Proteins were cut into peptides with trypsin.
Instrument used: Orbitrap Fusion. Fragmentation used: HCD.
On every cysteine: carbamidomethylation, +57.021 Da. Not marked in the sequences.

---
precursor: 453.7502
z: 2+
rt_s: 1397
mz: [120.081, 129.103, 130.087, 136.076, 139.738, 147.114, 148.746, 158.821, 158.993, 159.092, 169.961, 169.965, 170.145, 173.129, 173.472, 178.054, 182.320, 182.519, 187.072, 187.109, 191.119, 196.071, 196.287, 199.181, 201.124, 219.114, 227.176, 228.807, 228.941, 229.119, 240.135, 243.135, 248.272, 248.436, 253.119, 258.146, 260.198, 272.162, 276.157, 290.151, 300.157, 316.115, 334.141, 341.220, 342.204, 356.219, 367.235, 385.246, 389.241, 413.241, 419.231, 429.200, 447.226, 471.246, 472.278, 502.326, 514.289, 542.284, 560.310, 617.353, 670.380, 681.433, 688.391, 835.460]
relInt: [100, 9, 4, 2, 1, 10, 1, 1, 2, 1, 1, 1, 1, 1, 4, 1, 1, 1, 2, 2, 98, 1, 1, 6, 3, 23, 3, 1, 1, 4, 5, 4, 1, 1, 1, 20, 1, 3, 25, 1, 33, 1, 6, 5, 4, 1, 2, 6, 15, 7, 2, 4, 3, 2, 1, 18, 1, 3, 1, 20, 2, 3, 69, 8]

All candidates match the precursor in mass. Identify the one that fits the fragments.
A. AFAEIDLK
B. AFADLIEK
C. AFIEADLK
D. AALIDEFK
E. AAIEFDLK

AFADLIEK (B).

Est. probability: 0.99
Annotation:
120.081,imm. F
129.103,y(1)-H2O
130.087,y(1)-NH3
147.114,y(1)
187.072,int(AD)
191.119,a(2)
199.181,int(LI-CO)
201.124,int(DL-CO)
219.114,b(2)
227.176,int(LI)
229.119,int(DL)
243.135,int(IE)
258.146,y(2)-H2O
276.157,y(2)
290.151,b(3)
300.157,int(ADL)
334.141,int(FAD)
342.204,int(DLI)
356.219,int(LIE)
389.241,y(3)
413.241,int(ADLI)
447.226,int(FADL)
471.246,int(DLIE)
502.326,y(4)
617.353,y(5)
670.380,y(6)-H2O
688.391,y(6)
835.460,y(7)